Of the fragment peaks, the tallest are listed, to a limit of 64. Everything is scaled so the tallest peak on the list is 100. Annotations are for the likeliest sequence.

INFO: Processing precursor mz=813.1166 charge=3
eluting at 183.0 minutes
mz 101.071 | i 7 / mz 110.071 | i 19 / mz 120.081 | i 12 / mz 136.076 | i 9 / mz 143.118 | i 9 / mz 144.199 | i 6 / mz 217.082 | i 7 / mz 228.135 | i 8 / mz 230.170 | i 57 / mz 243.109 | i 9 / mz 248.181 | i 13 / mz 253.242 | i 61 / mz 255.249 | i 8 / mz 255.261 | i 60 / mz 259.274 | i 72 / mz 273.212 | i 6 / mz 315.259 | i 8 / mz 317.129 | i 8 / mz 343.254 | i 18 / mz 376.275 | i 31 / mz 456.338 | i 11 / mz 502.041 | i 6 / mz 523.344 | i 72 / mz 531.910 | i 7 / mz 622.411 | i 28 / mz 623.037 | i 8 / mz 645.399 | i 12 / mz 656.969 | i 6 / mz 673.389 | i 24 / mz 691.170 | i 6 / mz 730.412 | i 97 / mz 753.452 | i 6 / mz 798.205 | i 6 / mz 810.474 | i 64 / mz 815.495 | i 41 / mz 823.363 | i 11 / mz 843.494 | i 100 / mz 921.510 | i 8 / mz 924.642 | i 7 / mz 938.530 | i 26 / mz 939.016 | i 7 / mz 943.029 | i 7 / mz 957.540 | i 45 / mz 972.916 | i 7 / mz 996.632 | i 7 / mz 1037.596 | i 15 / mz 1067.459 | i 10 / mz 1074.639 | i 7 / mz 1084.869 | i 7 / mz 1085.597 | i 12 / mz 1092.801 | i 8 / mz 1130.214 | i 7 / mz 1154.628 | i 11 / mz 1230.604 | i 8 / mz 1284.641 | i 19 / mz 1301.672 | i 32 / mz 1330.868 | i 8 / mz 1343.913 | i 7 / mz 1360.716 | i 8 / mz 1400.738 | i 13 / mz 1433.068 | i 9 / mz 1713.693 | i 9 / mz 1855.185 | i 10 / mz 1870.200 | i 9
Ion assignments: 101.071 imm. Q | 120.081 imm. F | 217.082 internal SE | 228.135 internal IN | 230.170 tag ion | 243.109 internal NQ | 315.259 a1 | 317.129 internal QGM | 343.254 b1 | 376.275 y1 | 456.338 b2 | 523.344 y2 | 622.411 y3 | 645.399 a4 | 673.389 b4 | 730.412 b5 | 753.452 y4 | 810.474 y5 | 815.495 a6 | 843.494 b6 | 921.510 y6-NH3 | 938.530 y6 | 957.540 b7 | 1037.596 y7 | 1085.597 b8 | 1154.628 b9-H2O | 1284.641 b10-NH3 | 1301.672 b10 | 1400.738 b11
Assignment: (+229.16)-ILGC(+57.02)GINQSEVVQGMVFK(+229.16), probability 99%
Share of listed intensity explained: 64%
Bonds covered: 15 of 17
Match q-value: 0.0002
Protein: T-complex protein 1 subunit theta (MGAL_10B079740, A0A8B6CDY5)
Neutral mass: 2436.328 Da
Stretches of unproven order: G3-C4, S9-E10

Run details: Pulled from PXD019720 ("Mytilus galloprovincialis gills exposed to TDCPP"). In terms of species, the sample is from Mytilus galloprovincialis. Gill proteins extracted in urea/thiourea/CHAPS, pooled (4 gills), acetone-precipitated, reduced, alkylated, trypsin-digested, TMT6plex-labelled, high-pH reversed-phase fractionated (8 fractions); nanoLC-MS/MS on an LTQ Orbitrap Elite. Conditions of this sample: run type: fraction series; material: gills; mixed conditions: control, solvent control (acetone) and TDCPP 10 µg/L at 7 and 28 days; extract: high pH reversed-phase peptide fraction; fraction: fraction 7. Proteins were digested with trypsin. MS used: LTQ Orbitrap Elite.